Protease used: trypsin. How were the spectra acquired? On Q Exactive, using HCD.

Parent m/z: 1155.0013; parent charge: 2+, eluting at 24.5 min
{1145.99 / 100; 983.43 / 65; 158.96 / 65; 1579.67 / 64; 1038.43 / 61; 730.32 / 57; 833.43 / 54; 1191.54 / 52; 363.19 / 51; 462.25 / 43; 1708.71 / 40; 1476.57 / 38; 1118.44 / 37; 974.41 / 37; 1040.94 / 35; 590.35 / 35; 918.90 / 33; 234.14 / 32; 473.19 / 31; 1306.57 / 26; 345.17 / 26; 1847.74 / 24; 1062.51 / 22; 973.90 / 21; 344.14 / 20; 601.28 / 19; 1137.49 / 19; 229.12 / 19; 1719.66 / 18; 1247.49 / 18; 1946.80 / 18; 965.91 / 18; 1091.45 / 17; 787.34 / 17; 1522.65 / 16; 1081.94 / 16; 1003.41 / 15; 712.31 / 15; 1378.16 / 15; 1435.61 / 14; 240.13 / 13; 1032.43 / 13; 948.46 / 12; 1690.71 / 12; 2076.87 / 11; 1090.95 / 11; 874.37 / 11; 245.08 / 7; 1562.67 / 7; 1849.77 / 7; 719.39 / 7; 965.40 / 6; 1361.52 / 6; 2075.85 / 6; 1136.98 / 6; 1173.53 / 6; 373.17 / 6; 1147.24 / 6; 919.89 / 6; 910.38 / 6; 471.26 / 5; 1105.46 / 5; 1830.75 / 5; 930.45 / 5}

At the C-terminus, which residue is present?
K, that is, lysine.

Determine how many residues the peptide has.
It contains 20 residues.

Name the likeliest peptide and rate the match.
VEDEKEGSEDENDNEKVESK (99%)

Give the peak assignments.
229.12: b2 | 234.14: y2 | 245.08: internal-ED | 344.14: b3 | 345.17: y3-H2O | 363.19: y3 | 373.17: internal-DEK | 462.25: y4 | 471.26: internal-NEKV | 473.19: b4 | 590.35: y5 | 601.28: b5 | 712.31: b6-H2O | 719.39: y6 | 730.32: b6 | 787.34: b7 | 833.43: y7 | 874.37: b8 | 910.38: y16-NH3++ | 918.90: y16++ | 930.45: y8-H2O | 948.46: y8 | 965.40: b17-NH3++ | 973.90: b17++ | 974.41: y17-H2O++ | 983.43: y17++ | 1003.41: b9 | 1032.43: y18-NH3++ | 1038.43: b18++ | 1040.94: y18++ | 1062.51: y9 | 1081.94: b19++ | 1105.46: y19++ | 1118.44: b10 | 1145.99: p-H2O++ | 1173.53: y10-H2O | 1191.54: y10 | 1247.49: b11 | 1306.57: y11 | 1361.52: b12 | 1435.61: y12 | 1476.57: b13 | 1522.65: y13 | 1579.67: y14 | 1690.71: y15-H2O | 1708.71: y15 | 1719.66: b15 | 1847.74: b16 | 1946.80: b17 | 2075.85: b18 | 2076.87: b18 13C

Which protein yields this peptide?
DEK domain-containing chromatin-associated protein 3 (DEK3, Q9SUA1), residues 240 to 259 (shared; other genes: 4).

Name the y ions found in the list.
y2, y3, y4, y5, y6, y7, y8, y9, y10, y11, y12, y13, y14, y15, y16, y17, y18 and y19.

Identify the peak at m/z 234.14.
The signal at m/z 234.14 is annotated y2: the last 2 residues (SK), charge 1+.